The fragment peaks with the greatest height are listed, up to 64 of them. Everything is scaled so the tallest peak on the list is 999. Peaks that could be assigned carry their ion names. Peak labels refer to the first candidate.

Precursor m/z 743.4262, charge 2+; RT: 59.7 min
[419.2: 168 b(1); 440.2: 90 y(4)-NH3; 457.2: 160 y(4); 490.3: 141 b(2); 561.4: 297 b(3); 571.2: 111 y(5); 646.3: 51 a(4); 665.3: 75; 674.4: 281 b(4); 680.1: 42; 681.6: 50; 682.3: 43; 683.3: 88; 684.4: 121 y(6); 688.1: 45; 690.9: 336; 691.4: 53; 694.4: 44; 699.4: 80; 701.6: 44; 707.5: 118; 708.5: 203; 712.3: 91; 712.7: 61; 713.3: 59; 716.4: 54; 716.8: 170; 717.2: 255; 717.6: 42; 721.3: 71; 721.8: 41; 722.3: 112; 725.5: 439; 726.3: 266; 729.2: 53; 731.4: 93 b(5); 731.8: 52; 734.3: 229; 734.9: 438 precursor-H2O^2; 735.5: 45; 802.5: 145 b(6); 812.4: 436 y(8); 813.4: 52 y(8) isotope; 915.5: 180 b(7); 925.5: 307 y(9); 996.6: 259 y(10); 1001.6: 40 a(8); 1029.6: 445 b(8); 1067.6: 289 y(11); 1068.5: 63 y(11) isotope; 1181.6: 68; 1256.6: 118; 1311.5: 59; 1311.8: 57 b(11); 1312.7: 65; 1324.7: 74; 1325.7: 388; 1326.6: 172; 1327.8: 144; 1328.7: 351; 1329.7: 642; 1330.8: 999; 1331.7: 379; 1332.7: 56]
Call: (+304.21)-NAALGALNPNAR
Probability correct: 99%
Calculated monoisotopic mass: 1484.8384 Da
Matched intensity: 38%
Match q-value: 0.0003
Species: Streptomyces formicae
Neutral mass: 1484.838 Da
Residues the ladder does not order: P9-A11

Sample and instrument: Sample species: Streptomyces formicae. Conditions of this sample: material: whole-cell biomass; medium: SFM agar; time: 5 days growth. Digestion enzyme: trypsin. Instrument: Orbitrap Eclipse; fragmentation: CID. Fragment masses are of low resolution, good to about 0.5 m/z.